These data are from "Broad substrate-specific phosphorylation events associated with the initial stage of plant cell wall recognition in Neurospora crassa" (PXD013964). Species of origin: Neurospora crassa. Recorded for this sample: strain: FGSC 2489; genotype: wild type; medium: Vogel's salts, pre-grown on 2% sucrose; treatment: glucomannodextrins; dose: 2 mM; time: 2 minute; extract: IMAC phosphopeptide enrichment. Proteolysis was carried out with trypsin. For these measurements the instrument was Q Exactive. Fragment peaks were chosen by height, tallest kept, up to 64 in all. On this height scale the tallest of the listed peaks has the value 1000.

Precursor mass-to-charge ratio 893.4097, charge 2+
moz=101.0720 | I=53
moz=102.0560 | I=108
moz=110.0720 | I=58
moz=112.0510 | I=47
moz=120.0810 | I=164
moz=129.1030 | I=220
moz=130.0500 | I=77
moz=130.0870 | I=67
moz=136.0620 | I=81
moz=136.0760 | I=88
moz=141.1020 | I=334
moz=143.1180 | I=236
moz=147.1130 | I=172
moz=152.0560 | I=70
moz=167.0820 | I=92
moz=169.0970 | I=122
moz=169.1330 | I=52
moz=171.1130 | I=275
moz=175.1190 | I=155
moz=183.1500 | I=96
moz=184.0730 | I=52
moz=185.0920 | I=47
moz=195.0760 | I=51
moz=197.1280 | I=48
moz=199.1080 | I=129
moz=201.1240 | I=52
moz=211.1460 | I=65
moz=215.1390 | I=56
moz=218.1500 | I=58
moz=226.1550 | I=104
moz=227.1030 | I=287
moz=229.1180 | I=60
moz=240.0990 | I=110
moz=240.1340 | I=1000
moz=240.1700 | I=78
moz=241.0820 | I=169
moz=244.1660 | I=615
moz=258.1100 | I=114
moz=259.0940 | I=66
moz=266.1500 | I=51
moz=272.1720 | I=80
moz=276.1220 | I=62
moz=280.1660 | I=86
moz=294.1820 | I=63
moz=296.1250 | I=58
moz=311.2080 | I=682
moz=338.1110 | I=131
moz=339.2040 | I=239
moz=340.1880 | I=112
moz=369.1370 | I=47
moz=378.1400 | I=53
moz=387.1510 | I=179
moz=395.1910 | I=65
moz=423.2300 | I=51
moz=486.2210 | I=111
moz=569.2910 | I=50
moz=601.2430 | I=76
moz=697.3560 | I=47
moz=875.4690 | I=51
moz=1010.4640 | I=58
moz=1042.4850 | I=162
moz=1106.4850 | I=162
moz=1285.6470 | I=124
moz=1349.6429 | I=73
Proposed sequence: AVS[Phospho]VPELTQQM[Oxidation]FDPK
Reliability: 90%
Close rivals: none
Calculated monoisotopic mass: 1784.8056 Da
Precursor mass error: -0.4 ppm
Cleavages seen: 6 of 14
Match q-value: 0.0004
Protein's organism: Neurospora crassa
Matched peaks:
moz=101.0720 | I=53 | label=Imm-Q
moz=102.0560 | I=108 | label=Imm-E
moz=110.0720 | I=58 | label=unassigned
moz=112.0510 | I=47 | label=unassigned
moz=120.0810 | I=164 | label=Imm-F
moz=129.1030 | I=220 | label=y(1)-H2O
moz=130.0500 | I=77 | label=unassigned
moz=130.0870 | I=67 | label=y(1)-NH3
moz=136.0620 | I=81 | label=unassigned
moz=136.0760 | I=88 | label=unassigned
moz=141.1020 | I=334 | label=unassigned
moz=143.1180 | I=236 | label=a(2)
moz=147.1130 | I=172 | label=y(1)
moz=152.0560 | I=70 | label=unassigned
moz=167.0820 | I=92 | label=unassigned
moz=169.0970 | I=122 | label=unassigned
moz=169.1330 | I=52 | label=unassigned
moz=171.1130 | I=275 | label=b(2)
moz=175.1190 | I=155 | label=unassigned
moz=183.1500 | I=96 | label=unassigned
moz=184.0730 | I=52 | label=unassigned
moz=185.0920 | I=47 | label=unassigned
moz=195.0760 | I=51 | label=unassigned
moz=197.1280 | I=48 | label=unassigned
moz=199.1080 | I=129 | label=unassigned
moz=201.1240 | I=52 | label=unassigned
moz=211.1460 | I=65 | label=unassigned
moz=215.1390 | I=56 | label=unassigned
moz=218.1500 | I=58 | label=unassigned
moz=226.1550 | I=104 | label=y(2)-H2O
moz=227.1030 | I=287 | label=unassigned
moz=229.1180 | I=60 | label=unassigned
moz=240.0990 | I=110 | label=unassigned
moz=240.1340 | I=1000 | label=b(3)-H3PO4
moz=240.1700 | I=78 | label=unassigned
moz=241.0820 | I=169 | label=unassigned
moz=244.1660 | I=615 | label=y(2)
moz=258.1100 | I=114 | label=unassigned
moz=259.0940 | I=66 | label=unassigned
moz=266.1500 | I=51 | label=unassigned
moz=272.1720 | I=80 | label=unassigned
moz=276.1220 | I=62 | label=unassigned
moz=280.1660 | I=86 | label=unassigned
moz=294.1820 | I=63 | label=unassigned
moz=296.1250 | I=58 | label=unassigned
moz=311.2080 | I=682 | label=unassigned
moz=338.1110 | I=131 | label=b(3)
moz=339.2040 | I=239 | label=b(4)-H3PO4
moz=340.1880 | I=112 | label=internal PEL
moz=369.1370 | I=47 | label=unassigned
moz=378.1400 | I=53 | label=unassigned
moz=387.1510 | I=179 | label=unassigned
moz=395.1910 | I=65 | label=unassigned
moz=423.2300 | I=51 | label=unassigned
moz=486.2210 | I=111 | label=unassigned
moz=569.2910 | I=50 | label=internal PELTQ
moz=601.2430 | I=76 | label=unassigned
moz=697.3560 | I=47 | label=internal PELTQQ
moz=875.4690 | I=51 | label=unassigned
moz=1010.4640 | I=58 | label=y(8)
moz=1042.4850 | I=162 | label=unassigned
moz=1106.4850 | I=162 | label=unassigned
moz=1285.6470 | I=124 | label=y(11)-CH4SO
moz=1349.6429 | I=73 | label=y(11)